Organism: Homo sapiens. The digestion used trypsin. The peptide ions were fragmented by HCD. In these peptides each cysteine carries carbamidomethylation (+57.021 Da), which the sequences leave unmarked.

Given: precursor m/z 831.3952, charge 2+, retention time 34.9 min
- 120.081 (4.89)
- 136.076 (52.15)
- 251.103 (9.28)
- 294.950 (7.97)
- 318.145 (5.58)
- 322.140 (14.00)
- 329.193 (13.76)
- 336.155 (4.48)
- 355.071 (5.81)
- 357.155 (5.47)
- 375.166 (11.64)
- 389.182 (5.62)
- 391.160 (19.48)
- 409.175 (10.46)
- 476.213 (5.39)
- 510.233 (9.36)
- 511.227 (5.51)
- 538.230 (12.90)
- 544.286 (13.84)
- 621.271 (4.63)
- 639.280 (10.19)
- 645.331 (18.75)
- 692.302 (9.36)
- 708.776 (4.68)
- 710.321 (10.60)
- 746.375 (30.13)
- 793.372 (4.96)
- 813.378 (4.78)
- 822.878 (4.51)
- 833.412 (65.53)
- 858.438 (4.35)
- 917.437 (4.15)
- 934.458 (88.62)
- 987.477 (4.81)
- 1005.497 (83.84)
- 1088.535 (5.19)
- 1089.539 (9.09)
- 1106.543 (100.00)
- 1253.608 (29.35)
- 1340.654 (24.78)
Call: TGYSFTATSTTSQGPR - 99%
Chemical formula: C70H108N20O27; Share of listed intensity explained: 87%; Protein: Trem-like transcript 2 protein (TREML2, Q5T2D2); Location: 188-203; Neutral mass: 1660.776 Da; Order not fixed by the main ion series: T1-Y3, S12-Q13, G14-R16
Assignments: y3 = 329.19, y5 = 544.29, y6 = 645.33, y7 = 746.38, y8 = 833.41, y9 = 934.46, y10 = 1005.50, y11 = 1106.54, y12 = 1253.61, y13 = 1340.65, b3 = 322.14, b4 = 409.18, y9-NH3 = 917.44, y10-H2O = 987.48, y11-H2O = 1088.54, b4-H2O = 391.16, b5-H2O = 538.23, b6-H2O = 639.28, b7-H2O = 710.32, precursor-NH3++ = 822.88, YS internal = 251.10, SFT-H2O internal = 318.15, SFT internal = 336.16, immonium F = 120.08, immonium Y = 136.08